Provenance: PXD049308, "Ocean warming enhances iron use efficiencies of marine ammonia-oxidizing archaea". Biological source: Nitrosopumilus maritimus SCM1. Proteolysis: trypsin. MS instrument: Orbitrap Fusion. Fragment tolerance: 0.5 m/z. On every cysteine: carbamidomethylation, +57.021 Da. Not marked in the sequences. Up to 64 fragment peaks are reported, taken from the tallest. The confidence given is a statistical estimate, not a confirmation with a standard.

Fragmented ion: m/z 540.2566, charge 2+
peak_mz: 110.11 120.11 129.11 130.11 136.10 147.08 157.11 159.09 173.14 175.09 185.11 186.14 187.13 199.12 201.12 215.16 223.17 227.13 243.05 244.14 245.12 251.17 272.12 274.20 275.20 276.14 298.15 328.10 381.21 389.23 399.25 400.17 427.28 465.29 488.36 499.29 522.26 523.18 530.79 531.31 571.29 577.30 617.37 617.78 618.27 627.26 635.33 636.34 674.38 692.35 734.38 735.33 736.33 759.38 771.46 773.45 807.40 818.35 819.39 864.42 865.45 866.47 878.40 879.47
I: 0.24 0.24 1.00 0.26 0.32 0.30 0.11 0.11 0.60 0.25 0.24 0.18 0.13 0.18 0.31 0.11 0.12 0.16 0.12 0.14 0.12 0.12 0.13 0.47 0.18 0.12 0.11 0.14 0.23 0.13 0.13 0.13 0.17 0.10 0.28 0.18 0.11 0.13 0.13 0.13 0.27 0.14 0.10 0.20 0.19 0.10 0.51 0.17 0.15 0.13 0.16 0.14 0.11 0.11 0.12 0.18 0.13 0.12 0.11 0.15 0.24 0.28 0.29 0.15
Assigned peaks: 175.09 y1+ +R, 274.20 y2+ +V, 389.23 y3+ +D, 488.36 y4+ +V, 635.33 y5+ +M(+15.99), 734.38 y6+ +V, 157.11 y1-H2O+, 227.13 b2-H2O+, 328.10 b3-H2O+, 427.28 b4-H2O+, 531.31 precursor-H2O++, 636.34 y5+ isotope
Candidates:
1. EDTVM(+15.99)VDVR	99%
Modifications: oxidation on M5 | Share of listed intensity explained: 21% | Protein: Sulfurtransferase (Nmar_0441, A9A5D8) | Position in protein: 161-169 | Protein's organism: Nitrosopumilus maritimus | Observed mass: 1078.499 Da